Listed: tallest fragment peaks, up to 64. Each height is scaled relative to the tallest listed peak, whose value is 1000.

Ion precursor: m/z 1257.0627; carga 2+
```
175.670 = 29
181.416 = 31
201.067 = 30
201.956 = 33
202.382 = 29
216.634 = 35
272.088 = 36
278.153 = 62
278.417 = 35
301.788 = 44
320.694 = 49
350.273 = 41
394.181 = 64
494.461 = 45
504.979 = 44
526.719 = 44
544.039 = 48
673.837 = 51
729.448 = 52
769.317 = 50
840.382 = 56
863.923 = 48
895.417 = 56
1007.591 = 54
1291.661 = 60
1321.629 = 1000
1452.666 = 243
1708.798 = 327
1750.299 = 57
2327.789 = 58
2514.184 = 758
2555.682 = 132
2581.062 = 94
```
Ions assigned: {"y2+": 278.153, "y9+": 895.417, "y13+": 1321.629, "y14+": 1452.666, "y17+": 1708.798}
Top candidate: MEGGSTEIGAQMPSLEGGLSTSDMK 0.60

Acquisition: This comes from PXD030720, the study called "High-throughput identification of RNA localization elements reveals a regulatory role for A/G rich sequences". The sample derives from Mus musculus. Sample details: material: RNA pull-down eluate from differentiated neuronal cell lysate; extract: desthiobiotinylated RNA affinity purification. The protease here was trypsin. These spectra were measured on Q Exactive HF. Where isotope peaks gave a fragment's charge, it was converted to its singly charged m/z.